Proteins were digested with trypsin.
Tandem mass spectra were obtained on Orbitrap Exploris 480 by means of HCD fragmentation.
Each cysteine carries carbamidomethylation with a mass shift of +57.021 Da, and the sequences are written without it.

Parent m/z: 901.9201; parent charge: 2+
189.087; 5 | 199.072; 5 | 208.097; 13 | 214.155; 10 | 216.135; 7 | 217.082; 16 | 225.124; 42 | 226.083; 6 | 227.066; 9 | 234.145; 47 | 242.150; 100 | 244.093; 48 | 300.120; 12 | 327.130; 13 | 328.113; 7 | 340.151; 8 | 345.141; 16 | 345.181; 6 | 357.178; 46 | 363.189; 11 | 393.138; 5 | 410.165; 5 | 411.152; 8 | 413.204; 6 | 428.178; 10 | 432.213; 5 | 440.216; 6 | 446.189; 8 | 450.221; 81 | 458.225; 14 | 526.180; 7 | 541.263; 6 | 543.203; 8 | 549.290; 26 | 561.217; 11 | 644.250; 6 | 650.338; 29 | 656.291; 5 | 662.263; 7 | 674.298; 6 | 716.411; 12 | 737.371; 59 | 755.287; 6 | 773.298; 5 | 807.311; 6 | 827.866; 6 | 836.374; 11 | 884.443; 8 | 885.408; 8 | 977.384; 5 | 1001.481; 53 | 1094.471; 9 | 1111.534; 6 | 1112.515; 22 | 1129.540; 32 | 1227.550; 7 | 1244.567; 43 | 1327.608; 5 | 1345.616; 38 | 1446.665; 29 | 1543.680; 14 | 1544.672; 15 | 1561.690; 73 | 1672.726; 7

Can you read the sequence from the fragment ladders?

Precursor m/z 901.9201, charge 2+, neutral mass 1801.826 Da.

In the y series, reading runs from the C-terminus and begins at water plus a proton (19.018):
y2 234.145: +215.127 = a gap that may be K + S (this step gives no order)
y3 363.189: +129.044 = E
y4 450.221: +87.032 = S
y5 549.290: +99.069 = V
y6 650.338: +101.048 = T
y7 737.371: +87.033 = S
y9 1001.481: +264.110 = a gap that may be T + Y (this step gives no order)
y10 1129.540: +128.059 = Q
y11 1244.567: +115.027 = D
y12 1345.616: +101.049 = T
y13 1446.665: +101.049 = T
y14 1561.690: +115.025 = D
Spacing between the final y ion and MH+: 241.14 = a gap that may be L/I + Q (this step gives no order)

b series, N-terminal residue first, counted from a proton (1.007):
b2 242.150: +241.143 = a gap that may be L/I + Q (this step gives no order)
b3 357.178: +115.028 = D
b4 458.225: +101.047 = T
b6 674.298: +216.073 = a gap that may be D + T, or E + S (this step gives no order)

Together the steps give {241.143}DTTDQ{264.110}STVSE{215.127}, with each open stretch written as its mass.

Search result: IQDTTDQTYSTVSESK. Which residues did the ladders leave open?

IQ accounts for the 241.143 gap (calc. 241.143).
TY accounts for the 264.110 gap (calc. 264.111).
SK accounts for the 215.127 gap (calc. 215.127).
Total: 1801.822 Da calculated, 1801.826 Da from the precursor.

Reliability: 0.99
Interpreted peaks: 242.150 b2 | 450.221 y4 | 1561.690 y14 | 737.371 y7 | 1001.481 y9 | 244.093 internal-QD | 234.145 y2 | 357.178 b3 | 1244.567 y11 | 225.124 b2-NH3 | 1345.616 y12 | 1129.540 y10 | 650.338 y6 | 1446.665 y13 | 549.290 y5 | 1112.515 y10-NH3 | 217.082 internal-DT | 345.141 internal-QDT | 1544.672 y14-NH3 | 1543.680 y14-H2O | 458.225 b4 | 327.130 internal-QDT-H2O | 836.374 y15-H2O^2 | 363.189 y3 | 214.155 a2 | 446.189 internal-QDTT | 340.151 b3-NH3 | 1227.550 y11-NH3 | 216.135 y2-H2O | 1672.726 y15-NH3 | 674.298 b6 | 541.263 b5-H2O | 1111.534 y10-H2O | 440.216 b4-H2O | 345.181 y3-H2O | 1327.608 y12-H2O | 189.087 internal-ST | 432.213 y4-H2O | 656.291 b6-H2O | 199.072 internal-DT-H2O